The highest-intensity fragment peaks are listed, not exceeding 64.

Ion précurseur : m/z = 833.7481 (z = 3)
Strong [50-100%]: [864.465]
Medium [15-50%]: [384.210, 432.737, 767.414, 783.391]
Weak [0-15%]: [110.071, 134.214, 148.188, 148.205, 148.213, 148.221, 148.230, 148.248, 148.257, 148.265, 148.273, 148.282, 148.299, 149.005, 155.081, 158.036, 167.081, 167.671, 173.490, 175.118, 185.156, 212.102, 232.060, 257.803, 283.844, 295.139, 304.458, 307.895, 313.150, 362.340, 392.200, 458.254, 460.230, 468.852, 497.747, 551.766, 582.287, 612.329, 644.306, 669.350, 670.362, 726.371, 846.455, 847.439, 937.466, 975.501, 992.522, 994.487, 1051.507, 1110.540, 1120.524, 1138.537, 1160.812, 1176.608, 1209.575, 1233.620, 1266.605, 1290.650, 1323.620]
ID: (tmt)-GGGGPGGGGPGGGSAGGPSQPPGGGGPGIR (confidence 99%)
Bond coverage: 17 of 29 | Organism: Felis catus | Order not fixed by the main ion series: G1-G4, P5-G6, P10-G11, P18-S19, G23-I29
Ions assigned:
y10 864.465
b9 783.391
y10(2+) 432.737
y9 767.414
y9(2+) 384.210
b8 726.371
y15 1290.650
b16 1266.605
y8 670.362
b17 1323.620
y13 1176.608
b7 669.350
b14 1138.537
b13 1051.507
b15 1209.575
b11 937.466
b12 994.487
b4 458.254
y10-17 847.439
int PSQ 313.150
b6 612.329
y1 175.118
int GGP 212.102
y11-17 975.501
int GP 155.081
int PSQ-18 295.139
a14 1110.540
y11 992.522
y14 1233.620
b14-18 1120.524

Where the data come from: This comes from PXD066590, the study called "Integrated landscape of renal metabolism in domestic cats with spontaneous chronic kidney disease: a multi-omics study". Taxon: Felis catus. The sample: material: kidney cortex. Protein cleavage by trypsin. The instrument in this experiment was Orbitrap Fusion Lumos.